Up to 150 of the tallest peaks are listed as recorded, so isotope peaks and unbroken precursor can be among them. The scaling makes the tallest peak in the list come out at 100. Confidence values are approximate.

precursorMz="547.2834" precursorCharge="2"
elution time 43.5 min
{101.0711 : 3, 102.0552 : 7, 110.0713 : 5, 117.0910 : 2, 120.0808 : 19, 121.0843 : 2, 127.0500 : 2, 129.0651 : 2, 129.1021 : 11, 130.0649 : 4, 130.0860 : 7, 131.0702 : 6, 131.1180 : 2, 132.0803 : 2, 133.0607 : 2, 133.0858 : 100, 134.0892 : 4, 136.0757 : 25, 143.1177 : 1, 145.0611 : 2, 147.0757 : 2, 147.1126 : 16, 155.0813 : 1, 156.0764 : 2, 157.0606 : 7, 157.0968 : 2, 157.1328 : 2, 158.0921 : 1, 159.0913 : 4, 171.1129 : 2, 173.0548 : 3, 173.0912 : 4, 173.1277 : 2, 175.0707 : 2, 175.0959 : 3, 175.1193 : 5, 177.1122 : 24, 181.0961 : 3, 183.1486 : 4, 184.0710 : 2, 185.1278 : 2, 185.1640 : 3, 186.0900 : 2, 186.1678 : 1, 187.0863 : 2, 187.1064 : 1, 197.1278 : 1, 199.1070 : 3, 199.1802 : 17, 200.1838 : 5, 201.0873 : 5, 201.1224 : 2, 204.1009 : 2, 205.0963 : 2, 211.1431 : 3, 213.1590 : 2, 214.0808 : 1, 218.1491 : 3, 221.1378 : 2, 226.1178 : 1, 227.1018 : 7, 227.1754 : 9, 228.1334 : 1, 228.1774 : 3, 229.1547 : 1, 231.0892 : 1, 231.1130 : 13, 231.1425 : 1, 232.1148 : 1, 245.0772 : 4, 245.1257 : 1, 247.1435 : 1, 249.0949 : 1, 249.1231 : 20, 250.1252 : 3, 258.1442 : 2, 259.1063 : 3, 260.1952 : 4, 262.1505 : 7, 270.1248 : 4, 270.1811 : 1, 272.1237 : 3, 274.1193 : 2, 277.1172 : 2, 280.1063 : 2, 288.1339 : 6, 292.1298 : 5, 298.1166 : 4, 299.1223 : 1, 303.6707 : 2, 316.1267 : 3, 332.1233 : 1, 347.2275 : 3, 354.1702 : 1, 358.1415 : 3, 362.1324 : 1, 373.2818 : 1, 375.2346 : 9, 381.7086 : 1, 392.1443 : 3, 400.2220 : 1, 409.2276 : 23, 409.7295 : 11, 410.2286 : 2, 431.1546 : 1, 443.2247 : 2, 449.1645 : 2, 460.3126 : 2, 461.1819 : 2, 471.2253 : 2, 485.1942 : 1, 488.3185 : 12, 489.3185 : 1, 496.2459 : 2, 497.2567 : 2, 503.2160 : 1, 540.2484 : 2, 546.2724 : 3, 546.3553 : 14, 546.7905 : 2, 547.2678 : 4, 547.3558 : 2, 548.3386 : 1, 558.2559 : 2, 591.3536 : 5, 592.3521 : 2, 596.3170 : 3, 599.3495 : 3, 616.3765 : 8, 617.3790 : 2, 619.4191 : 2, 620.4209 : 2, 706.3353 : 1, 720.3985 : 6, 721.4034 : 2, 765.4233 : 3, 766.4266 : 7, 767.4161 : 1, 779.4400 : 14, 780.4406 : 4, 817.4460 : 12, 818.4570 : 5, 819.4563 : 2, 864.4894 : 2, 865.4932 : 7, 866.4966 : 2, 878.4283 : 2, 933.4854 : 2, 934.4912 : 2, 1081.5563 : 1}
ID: EFPEMLSIK [99%]
PTMs: none
Monoisotopic mass: 1092.5525 Da
Cleavages seen: 7 of 8
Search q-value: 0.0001
Precursor neutral mass: 1092.552 Da
Residues whose order the peaks leave open: E1-F2
Fragment matches: 409.2276 [y7²⁺], 249.1231 [a2], 120.0808 [F immonium], 147.1126 [y1], 817.4460 [y7], 409.7295 [y7²⁺+i], 129.1021 [y1-H2O], 130.0860 [y1-NH3], 102.0552 [a1], 720.3985 [y6], 591.3536 [y5], 260.1952 [y2], 250.1252 [a2+i], 259.1063 [b2-H2O], 347.2275 [y3], 358.1415 [int. PEM], 558.2559 [int. PEMLS], 460.3126 [y4], 277.1172 [b2], 410.2286 [y7²⁺+2i], 592.3521 [y5+i], 471.2253 [int. PEML], 121.0843 [F immonium+i], 721.4034 [y6+i], 400.2220 [y7-H2O²⁺], 503.2160 [b4]

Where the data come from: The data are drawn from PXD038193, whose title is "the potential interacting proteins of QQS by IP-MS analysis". Source organism: Arabidopsis thaliana. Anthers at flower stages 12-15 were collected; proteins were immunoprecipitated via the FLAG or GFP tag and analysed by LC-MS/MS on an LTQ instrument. Recorded for this sample: material: anthers; time: flower stage 12-15; genotype: QQS overexpression (35S:QQS-GFP); extract: anti-GFP immunoprecipitation. Protease used: trypsin. For these measurements the instrument was LTQ and fragmentation was done by HCD.